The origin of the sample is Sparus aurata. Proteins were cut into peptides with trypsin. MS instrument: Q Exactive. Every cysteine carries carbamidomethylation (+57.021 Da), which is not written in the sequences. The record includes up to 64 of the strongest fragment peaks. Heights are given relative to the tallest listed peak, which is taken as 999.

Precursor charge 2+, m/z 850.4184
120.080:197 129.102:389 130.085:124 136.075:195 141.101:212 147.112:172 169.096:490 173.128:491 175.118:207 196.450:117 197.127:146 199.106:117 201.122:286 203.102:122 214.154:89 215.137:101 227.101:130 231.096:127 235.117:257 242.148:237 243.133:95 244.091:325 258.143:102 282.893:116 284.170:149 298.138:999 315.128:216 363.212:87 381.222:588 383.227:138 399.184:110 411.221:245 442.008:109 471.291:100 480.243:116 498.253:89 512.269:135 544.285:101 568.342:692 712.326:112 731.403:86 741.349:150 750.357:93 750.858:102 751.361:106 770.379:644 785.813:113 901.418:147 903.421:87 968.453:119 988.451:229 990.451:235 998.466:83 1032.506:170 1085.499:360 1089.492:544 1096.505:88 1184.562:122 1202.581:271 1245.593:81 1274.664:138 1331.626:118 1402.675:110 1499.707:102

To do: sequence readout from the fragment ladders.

The 2+ precursor ion, m/z 850.4184, has neutral mass 1698.822 Da.

y series, C-terminal residue first, counted from water plus a proton (19.018):
y1 147.112: +128.094 = K
y2 284.170: +137.058 = H
y3 381.222: +97.052 = P
y4 544.285: +163.063 = Y
y6 770.379: +226.094 = a gap that may be E + P (this step gives no order)
y7 901.418: +131.039 = M
y8 988.451: +87.033 = S
y9 1089.492: +101.041 = T
y10 1202.581: +113.089 = L/I
y11 1331.626: +129.045 = E
y13 1499.707: +168.081 = a gap that may be A + P (this step gives no order)
Going from the last y ion to the whole peptide (MH+): 200.12 = a gap that may be L/I + S, or T + V (this step gives no order)

b series | from N-terminus | start H+ (1.007):
b2 201.122: +200.115 = a gap that may be L/I + S, or T + V (this step gives no order)
b(n) 498.253: +297.131 = unidentified residues

These steps get as far as {200.115}{168.081}ELTSM{226.094}YPHK, leaving the gaps open. Leu and Ile weigh the same, so both are written L.

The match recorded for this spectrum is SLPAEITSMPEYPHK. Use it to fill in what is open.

The gap of 200.115 is SL, calculated 200.116.
The gap of 168.081 is PA, calculated 168.090.
The gap of 226.094 is PE, calculated 226.095.
Calculated mass 1698.829 Da; observed 1698.822 Da.

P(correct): 0.99
Ion assignments:
147.112,y1
284.170,y2
381.222,y3
544.285,y4
770.379,y6
901.418,y7
988.451,y8
1089.492,y9
1202.581,y10
1331.626,y11
1499.707,y13
750.357,y13²⁺
201.122,b2
498.253,b5
129.102,y1-H2O
130.085,y1-NH3
363.212,y3-H2O
1184.562,y10-H2O
741.349,y13-H2O²⁺
480.243,b5-H2O
173.128,a2
298.138,internal PAE
411.221,internal LPAE
512.269,internal PAEIT
136.075,immonium Y
750.858,y13²⁺ isotope
751.361,y13²⁺ 2nd isotope